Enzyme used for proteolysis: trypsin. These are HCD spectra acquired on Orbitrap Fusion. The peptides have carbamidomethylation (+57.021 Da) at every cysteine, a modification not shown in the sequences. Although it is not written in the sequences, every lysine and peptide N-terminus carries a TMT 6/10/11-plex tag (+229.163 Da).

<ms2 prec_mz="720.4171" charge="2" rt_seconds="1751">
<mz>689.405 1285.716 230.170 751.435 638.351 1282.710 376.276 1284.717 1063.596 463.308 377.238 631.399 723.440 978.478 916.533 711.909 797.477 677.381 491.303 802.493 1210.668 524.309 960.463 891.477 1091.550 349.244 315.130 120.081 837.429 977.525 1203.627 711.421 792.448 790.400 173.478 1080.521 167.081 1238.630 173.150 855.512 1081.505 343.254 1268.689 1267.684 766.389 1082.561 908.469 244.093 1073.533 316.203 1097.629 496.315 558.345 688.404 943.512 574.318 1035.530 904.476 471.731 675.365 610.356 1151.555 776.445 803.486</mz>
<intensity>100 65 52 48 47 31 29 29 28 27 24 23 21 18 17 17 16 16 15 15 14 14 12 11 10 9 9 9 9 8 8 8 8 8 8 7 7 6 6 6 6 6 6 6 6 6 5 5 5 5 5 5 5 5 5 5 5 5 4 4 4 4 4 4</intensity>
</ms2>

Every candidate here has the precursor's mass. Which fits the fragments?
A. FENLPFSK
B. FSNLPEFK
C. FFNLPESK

Chosen: C (FFNLPESK).

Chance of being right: 0.99
Explained peaks: 689.405 y4+, 230.170 tag ion, 751.435 b4+, 638.351 b3+, 376.276 y1+, 1063.596 y7+, 463.308 y2+, 377.238 b1+, 723.440 a4+, 916.533 y6+, 711.909 precursor-NH3++, 802.493 y5+, 524.309 b2+, 349.244 a1+, 120.081 imm(F), 977.525 b6+, 711.421 precursor-H2O++, 496.315 a2+, 610.356 a3+